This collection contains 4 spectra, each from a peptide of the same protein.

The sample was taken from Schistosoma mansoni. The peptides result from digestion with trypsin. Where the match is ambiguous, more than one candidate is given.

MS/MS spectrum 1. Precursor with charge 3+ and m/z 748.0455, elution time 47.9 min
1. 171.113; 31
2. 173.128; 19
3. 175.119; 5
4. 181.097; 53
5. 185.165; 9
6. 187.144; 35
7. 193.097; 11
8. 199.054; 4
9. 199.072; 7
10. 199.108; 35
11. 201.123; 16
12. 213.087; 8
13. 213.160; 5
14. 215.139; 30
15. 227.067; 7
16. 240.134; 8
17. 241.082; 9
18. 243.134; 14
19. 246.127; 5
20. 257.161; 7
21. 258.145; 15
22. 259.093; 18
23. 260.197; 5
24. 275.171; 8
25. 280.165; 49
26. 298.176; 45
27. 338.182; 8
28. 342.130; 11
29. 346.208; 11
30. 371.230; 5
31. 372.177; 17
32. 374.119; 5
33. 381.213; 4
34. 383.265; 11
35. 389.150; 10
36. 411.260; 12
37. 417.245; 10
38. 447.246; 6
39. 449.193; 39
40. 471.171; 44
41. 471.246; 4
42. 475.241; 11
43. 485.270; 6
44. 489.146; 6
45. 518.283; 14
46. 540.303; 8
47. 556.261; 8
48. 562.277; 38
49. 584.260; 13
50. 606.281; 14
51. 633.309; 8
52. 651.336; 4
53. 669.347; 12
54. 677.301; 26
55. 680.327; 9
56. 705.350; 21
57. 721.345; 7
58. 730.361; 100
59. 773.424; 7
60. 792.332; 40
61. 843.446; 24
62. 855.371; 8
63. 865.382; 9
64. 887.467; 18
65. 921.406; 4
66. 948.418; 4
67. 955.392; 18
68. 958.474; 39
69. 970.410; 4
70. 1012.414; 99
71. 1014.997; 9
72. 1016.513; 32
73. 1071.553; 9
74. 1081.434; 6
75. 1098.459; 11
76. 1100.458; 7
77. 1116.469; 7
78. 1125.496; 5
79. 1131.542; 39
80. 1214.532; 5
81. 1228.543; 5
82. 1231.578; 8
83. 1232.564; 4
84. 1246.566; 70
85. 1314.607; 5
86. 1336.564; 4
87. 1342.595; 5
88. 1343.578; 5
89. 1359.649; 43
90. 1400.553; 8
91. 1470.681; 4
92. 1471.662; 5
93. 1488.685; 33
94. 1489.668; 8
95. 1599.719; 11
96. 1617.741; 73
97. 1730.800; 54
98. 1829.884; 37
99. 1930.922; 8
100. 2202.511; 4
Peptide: ITPTVIEEIDDENAREAAQK, firm
Fragment annotation: y2 at 275.171, y3 at 346.208, y4 at 417.245, y7 at 773.424, y8 at 887.467, y9 at 1016.513, y10 at 1131.542, y11 at 1246.566, y12 at 1359.649, y12++ at 680.327, y13 at 1488.685, y14 at 1617.741, y15 at 1730.800, y16 at 1829.884, y17 at 1930.922, b2 at 215.139, y2-H2O at 257.161, y2-NH3 at 258.145, y11-H2O at 1228.543, y13-H2O at 1470.681, y13-NH3 at 1471.662, y14-H2O at 1599.719, a2 at 187.144, internal PTV-H2O at 280.165, internal PTV at 298.176, internal IEE at 372.177, internal PTVI at 411.260, internal VIEE at 471.246, internal PTVIE at 540.303, internal PTVIEE at 669.347
Likely co-fragmented peptide: SIHHMVC[Carbamidomethyl]M[Oxidation]C[Carbamidomethyl]LDIPDEEIK (3+, m/z 748.34): b2 at 201.123, y2 at 260.197, b3 at 338.182, b4 at 475.241, y4 at 518.283, b5 at 606.281, y5 at 633.309, b6 at 705.350, y6 at 730.361, y7 at 843.446, b7 at 865.382, y8 at 958.474, b8 at 1012.414, y9 at 1071.553, y10 at 1231.578, b11 at 1400.553

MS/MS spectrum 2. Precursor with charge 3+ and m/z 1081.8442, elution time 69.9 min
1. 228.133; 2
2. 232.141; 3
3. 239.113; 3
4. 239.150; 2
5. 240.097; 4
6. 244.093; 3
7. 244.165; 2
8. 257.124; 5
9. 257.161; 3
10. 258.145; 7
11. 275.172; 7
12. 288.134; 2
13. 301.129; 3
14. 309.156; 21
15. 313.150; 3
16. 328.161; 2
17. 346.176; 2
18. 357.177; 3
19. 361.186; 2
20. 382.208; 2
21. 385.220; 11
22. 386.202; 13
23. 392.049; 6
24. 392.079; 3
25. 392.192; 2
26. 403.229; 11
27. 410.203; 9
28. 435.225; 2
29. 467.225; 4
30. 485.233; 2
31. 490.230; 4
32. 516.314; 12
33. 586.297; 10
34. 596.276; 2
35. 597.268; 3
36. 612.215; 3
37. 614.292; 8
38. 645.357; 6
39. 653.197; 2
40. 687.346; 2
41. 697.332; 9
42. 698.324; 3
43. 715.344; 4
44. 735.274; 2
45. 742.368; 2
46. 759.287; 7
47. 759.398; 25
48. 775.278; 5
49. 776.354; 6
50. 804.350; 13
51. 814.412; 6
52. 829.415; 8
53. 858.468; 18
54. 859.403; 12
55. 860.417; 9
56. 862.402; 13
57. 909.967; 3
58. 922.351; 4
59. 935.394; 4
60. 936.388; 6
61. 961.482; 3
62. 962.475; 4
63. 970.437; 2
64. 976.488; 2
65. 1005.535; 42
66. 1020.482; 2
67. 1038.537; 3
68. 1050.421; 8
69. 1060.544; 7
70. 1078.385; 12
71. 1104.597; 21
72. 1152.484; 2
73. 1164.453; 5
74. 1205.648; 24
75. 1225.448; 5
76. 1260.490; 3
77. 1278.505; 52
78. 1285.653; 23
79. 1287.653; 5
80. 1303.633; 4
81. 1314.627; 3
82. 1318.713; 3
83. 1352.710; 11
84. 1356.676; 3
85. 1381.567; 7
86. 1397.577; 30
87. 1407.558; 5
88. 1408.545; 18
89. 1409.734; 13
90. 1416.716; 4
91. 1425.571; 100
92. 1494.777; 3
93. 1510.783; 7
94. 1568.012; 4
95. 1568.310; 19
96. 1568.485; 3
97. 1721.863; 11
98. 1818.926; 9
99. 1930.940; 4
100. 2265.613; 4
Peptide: SITSDYHMDNNFPPNTGFTVFVNEIQQK, firm
Fragment annotation: y2 at 275.172, y3 at 403.229, y4 at 516.314, y5 at 645.357, y6 at 759.398, y7 at 858.468, y8 at 1005.535, y9 at 1104.597, y10 at 1205.648, y11 at 1352.710, y12 at 1409.734, y13 at 1510.783, y15 at 1721.863, y16 at 1818.926, y16++ at 909.967, b7 at 804.350, b8 at 935.394, b9 at 1050.421, b10 at 1164.453, b11 at 1278.505, b12 at 1425.571, y2-H2O at 257.161, y2-NH3 at 258.145, y3-H2O at 385.220, y3-NH3 at 386.202, y6-NH3 at 742.368, b11-H2O at 1260.490, b12-H2O at 1407.558, b12-NH3 at 1408.545, a7 at 776.354, a12 at 1397.577, internal NE at 244.093, internal QQ at 257.124, internal YH at 301.129, internal PPN at 309.156, internal PNT at 313.150, internal NEI at 357.177, internal FVN at 361.186, internal PPNT at 410.203, internal PPNTG at 467.225, internal NEIQ at 485.233, internal FVNE at 490.230, internal PPNTGF at 614.292

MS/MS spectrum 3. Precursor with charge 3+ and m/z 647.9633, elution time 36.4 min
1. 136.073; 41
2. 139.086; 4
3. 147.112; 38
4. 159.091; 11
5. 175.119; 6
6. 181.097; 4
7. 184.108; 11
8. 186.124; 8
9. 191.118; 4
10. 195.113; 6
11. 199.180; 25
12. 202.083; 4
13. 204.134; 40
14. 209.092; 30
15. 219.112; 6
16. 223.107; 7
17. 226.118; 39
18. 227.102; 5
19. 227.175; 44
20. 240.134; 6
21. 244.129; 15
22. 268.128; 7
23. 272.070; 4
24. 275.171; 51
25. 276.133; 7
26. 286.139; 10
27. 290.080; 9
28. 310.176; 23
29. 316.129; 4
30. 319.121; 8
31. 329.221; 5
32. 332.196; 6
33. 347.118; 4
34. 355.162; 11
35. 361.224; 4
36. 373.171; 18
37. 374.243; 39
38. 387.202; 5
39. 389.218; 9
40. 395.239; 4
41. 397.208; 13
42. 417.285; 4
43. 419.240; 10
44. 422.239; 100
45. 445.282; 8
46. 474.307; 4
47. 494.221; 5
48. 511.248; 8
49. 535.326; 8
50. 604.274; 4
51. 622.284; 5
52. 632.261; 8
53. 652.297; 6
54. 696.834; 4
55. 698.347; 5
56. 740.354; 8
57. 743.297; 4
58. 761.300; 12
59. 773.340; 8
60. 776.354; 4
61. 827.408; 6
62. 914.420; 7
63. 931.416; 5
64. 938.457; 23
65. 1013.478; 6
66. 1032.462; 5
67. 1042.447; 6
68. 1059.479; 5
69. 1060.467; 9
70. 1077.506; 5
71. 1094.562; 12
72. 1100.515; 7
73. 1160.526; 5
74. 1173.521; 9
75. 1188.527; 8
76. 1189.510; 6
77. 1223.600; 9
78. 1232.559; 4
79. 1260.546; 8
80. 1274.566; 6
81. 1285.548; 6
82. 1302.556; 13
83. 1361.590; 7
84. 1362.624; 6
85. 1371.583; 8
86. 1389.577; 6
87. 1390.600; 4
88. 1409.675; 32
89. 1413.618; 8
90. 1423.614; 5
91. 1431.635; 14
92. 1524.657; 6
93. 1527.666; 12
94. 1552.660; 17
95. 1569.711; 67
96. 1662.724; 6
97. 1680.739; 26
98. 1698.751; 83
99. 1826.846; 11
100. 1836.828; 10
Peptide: DKEC[Carbamidomethyl]WERPTTQNSYK, firm
Fragment annotation: y1 at 147.112, y2 at 310.176, y3 at 397.208, y4 at 511.248, y6 at 740.354, y8 at 938.457, y9 at 1094.562, y10 at 1223.600, y11 at 1409.675, y12 at 1569.711, y13 at 1698.751, y14 at 1826.846, b2 at 244.129, b3 at 373.171, b11 at 1431.635, b12++ at 773.340, y4-NH3 at 494.221, y5-NH3 at 622.284, y11-NH3++ at 696.834, y12-H2O++ at 776.354, y13-H2O at 1680.739, b2-H2O at 226.118, b2-NH3 at 227.102, b3-H2O at 355.162, b11-H2O at 1413.618, b12-H2O at 1527.666, internal NS at 202.083, internal EC[Carbamidomethyl]-H2O at 272.070, internal EC[Carbamidomethyl] at 290.080, internal WE at 316.129, internal C[Carbamidomethyl]W-CO at 319.121, internal C[Carbamidomethyl]W at 347.118, internal C[Carbamidomethyl]WER at 632.261, immonium Y at 136.073, immonium W at 159.091

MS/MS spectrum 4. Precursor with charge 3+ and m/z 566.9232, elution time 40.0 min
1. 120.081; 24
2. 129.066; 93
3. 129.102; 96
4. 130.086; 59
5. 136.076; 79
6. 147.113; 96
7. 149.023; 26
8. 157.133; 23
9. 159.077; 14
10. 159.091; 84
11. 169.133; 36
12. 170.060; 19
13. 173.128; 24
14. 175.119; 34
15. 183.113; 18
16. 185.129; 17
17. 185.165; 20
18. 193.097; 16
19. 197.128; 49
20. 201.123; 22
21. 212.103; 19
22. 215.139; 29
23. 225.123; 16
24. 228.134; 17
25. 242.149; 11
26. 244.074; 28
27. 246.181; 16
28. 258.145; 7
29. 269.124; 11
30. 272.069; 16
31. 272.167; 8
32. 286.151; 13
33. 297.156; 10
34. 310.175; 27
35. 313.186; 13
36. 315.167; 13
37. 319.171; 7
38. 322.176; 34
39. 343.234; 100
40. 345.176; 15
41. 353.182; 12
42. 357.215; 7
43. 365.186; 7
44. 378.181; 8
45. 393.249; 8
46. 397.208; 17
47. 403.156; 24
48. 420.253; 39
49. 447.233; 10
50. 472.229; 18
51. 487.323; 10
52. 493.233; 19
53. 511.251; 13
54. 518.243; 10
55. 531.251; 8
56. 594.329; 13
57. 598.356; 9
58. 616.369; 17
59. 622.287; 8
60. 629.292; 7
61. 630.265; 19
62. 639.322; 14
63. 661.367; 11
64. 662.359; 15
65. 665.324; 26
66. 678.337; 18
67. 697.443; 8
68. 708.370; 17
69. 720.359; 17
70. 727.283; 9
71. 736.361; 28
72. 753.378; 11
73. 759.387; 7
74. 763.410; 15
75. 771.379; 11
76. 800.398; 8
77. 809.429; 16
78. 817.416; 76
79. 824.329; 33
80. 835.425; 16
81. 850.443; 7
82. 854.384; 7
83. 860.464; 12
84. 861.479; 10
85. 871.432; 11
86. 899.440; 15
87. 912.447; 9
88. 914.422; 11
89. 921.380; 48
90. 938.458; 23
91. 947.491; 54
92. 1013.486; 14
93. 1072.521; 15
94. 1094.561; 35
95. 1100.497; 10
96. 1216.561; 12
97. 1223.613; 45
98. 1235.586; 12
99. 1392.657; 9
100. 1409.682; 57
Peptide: EC[Carbamidomethyl]WERPTTQNSYK, firm
Fragment annotation: y1 at 147.113, y2 at 310.175, y3 at 397.208, y4 at 511.251, y8 at 938.458, y9 at 1094.561, y10 at 1223.613, y11 at 1409.682, y1-H2O at 129.102, y1-NH3 at 130.086, y5-NH3 at 622.287, y11-NH3 at 1392.657, b2-H2O at 272.069, internal WER at 472.229, internal PTTQNS at 629.292, immonium Y at 136.076, immonium W at 159.091
Likely co-fragmented peptide: NSLPNLSSGSR (2+, m/z 566.29): y1 at 175.119, b3 at 315.167, y3 at 319.171, y5 at 493.233, y7 at 720.359, y8 at 817.416

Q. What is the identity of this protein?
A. Tetraspanin (G4VS95).

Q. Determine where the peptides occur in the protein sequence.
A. ITPTVIEEIDDENAREAAQK (42-61), SITSDYHMDNNFPPNTGFTVFVNEIQQK (142-169), DKECWERPTTQNSYK (204-218), ECWERPTTQNSYK (206-218).

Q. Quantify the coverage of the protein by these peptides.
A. Of 270 residues, they cover 63 (23%).